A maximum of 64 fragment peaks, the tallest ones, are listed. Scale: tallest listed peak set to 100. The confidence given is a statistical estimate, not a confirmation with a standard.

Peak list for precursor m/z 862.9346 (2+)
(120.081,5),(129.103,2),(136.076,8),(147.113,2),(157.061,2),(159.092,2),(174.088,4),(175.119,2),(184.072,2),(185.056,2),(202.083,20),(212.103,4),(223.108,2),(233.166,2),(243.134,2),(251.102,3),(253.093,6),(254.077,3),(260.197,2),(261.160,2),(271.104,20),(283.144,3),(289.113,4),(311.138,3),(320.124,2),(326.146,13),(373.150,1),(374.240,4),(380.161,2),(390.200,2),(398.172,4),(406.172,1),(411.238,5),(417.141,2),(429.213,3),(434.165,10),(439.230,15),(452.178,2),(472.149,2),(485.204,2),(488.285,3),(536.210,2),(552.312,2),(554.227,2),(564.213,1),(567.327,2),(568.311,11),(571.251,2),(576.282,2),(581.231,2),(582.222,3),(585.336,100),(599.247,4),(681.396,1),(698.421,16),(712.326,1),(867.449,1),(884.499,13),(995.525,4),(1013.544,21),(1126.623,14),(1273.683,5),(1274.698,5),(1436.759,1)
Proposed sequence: NSSYFIEWIPNNIK, probability 0.99
Mods: none
Formula: C81H117N19O23
Precursor mass error: -1.3 ppm
Bonds covered: 12 of 13
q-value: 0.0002
Observed mass: 1723.855 Da
Order not shown by the fragments: N1-S2
Fragment matches: 147.113 is y1, 260.197 is y2, 374.240 is y3, 488.285 is y4, 585.336 is y5, 698.421 is y6, 884.499 is y7, 1013.544 is y8, 1126.623 is y9, 1436.759 is y11, 202.083 is b2, 289.113 is b3, 452.178 is b4, 599.247 is b5, 712.326 is b6, 129.103 is y1-H2O, 568.311 is y5-NH3, 681.396 is y6-NH3, 995.525 is y8-H2O, 184.072 is b2-H2O, 185.056 is b2-NH3, 271.104 is b3-H2O, 434.165 is b4-H2O, 581.231 is b5-H2O, 582.222 is b5-NH3, 174.088 is a2, 571.251 is a5, 212.103 is internal PN, 223.108 is internal SY-CO, 233.166 is internal FI-CO, 243.134 is internal IE, 251.102 is internal SY, 261.160 is internal FI, 283.144 is internal YF-CO, 311.138 is internal YF, 326.146 is internal PNN, 380.161 is internal SYF-H2O, 390.200 is internal FIE, 398.172 is internal SYF, 429.213 is internal IEW, 439.230 is internal IPNN, 485.204 is internal SSYF, 576.282 is internal FIEW, 120.081 is F immonium, 136.076 is Y immonium, 159.092 is W immonium

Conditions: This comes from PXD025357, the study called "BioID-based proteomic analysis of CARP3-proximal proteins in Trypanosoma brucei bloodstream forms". The sample was taken from Trypanosoma brucei. Experimental condition: material: cells; time: bloodstream form. Protease for the digest: trypsin. For these measurements the instrument was Q Exactive. These are deconvoluted peaks, so an ion of higher charge, the precursor included, can appear at its 1+ m/z.